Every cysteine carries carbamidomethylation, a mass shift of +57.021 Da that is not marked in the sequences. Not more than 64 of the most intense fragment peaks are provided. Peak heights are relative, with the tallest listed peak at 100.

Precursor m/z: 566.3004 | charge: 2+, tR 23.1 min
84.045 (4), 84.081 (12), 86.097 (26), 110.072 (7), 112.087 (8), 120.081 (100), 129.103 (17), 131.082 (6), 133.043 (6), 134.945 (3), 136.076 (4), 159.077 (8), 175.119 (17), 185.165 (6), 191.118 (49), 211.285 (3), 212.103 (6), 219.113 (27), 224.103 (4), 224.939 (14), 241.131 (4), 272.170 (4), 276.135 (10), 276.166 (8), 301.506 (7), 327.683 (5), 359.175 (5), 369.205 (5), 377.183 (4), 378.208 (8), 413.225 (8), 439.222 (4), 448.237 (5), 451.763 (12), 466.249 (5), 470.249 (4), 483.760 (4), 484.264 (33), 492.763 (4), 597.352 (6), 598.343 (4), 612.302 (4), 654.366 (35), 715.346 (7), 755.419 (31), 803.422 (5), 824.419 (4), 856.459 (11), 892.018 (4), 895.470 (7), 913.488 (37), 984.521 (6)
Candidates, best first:
* FAGTTGIAHTR, high
Error: +2.6 ppm | Explained intensity: 77% | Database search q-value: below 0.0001 | Species: Streptomyces peucetius
Peak identities: {"imm F": 120.081, "a(2)": 191.118, "y(9)": 913.488, "y(6)": 654.366, "y(4)": 484.264, "y(7)": 755.419, "b(2)": 219.113, "imm L/I": 86.097, "y(1)": 175.119, "y(8)": 856.459, "b(3)": 276.135, "y(3)": 413.225, "y(2)": 276.166, "internal GT": 159.077, "imm R-NH3": 112.087, "y(7) 2+": 378.208, "imm H": 110.072, "y(9)-H2O": 895.470, "y(5)": 597.352, "internal GT-CO": 131.082, "y(10)": 984.521, "y(7)-H2O 2+": 369.205, "y(4)-H2O": 466.249, "b(4)-H2O": 359.175, "y(9)-H2O 2+": 448.237, "y(6) 2+": 327.683, "y(10) 2+": 492.763, "y(10)-H2O 2+": 483.760, "b(4)": 377.183}

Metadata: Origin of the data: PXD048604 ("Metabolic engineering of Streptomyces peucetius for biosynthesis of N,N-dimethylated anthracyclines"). The sample analysed here came from Streptomyces peucetius subsp. caesius. The proteins underwent trypsin digestion. The fragmentation method was HCD, and the measurements were made on Q Exactive HF.